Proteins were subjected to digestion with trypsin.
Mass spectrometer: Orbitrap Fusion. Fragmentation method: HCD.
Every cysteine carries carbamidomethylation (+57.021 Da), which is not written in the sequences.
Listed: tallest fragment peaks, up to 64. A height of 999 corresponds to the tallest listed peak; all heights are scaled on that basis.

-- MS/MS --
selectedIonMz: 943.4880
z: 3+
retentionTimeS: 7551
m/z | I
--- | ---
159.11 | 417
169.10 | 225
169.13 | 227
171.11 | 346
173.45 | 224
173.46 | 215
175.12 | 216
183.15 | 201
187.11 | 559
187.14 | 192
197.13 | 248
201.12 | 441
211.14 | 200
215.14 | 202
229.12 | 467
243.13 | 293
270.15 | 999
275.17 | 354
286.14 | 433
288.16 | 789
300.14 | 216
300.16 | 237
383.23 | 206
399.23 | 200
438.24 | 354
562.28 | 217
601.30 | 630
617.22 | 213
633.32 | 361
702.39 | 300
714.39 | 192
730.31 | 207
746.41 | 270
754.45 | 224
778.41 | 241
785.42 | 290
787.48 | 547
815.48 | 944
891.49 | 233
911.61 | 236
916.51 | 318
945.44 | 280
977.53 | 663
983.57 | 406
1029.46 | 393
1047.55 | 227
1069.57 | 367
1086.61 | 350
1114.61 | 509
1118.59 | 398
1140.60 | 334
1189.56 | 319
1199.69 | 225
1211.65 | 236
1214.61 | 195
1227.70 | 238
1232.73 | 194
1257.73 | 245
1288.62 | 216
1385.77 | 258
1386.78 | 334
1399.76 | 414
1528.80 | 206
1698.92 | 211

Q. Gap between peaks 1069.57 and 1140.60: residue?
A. The match is alanine (A): gap 71.03, residue mass 71.04.

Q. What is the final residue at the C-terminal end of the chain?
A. The residue is lysine (K).

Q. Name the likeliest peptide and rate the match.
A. RISPFTIPAMIENM(ox)AAGNIAIYYGAK, confident, 99%

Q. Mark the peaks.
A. 275.17 [y(3)], 438.24 [y(4)], 601.30 [y(5)], 714.39 [y(6)], 785.42 [y(7)], 1069.57 [y(10)], 1140.60 [y(11)], 1211.65 [y(12)], 702.39 [b(6)], 815.48 [b(7)], 983.57 [b(9)], 1114.61 [b(10)], 1227.70 [b(11)], 201.12 [y(2)-NH3], 787.48 [a(7)], 1086.61 [a(10)], 1199.69 [a(11)], 300.14 [int(PAM)], 383.23 [int(TIPA)]

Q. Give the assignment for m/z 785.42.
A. The ion y(7) accounts for m/z 785.42: the last 7 residues (AIYYGAK), charge 1+.

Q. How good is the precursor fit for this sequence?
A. Expected m/z 943.4873; deviation +0.7 ppm.

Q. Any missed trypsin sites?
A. Total missed: 1 (after R1).

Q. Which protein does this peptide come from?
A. 3-oxoacyl-[acyl-carrier-protein] synthase 2 (fabF, D5RC74), residues 128 to 153.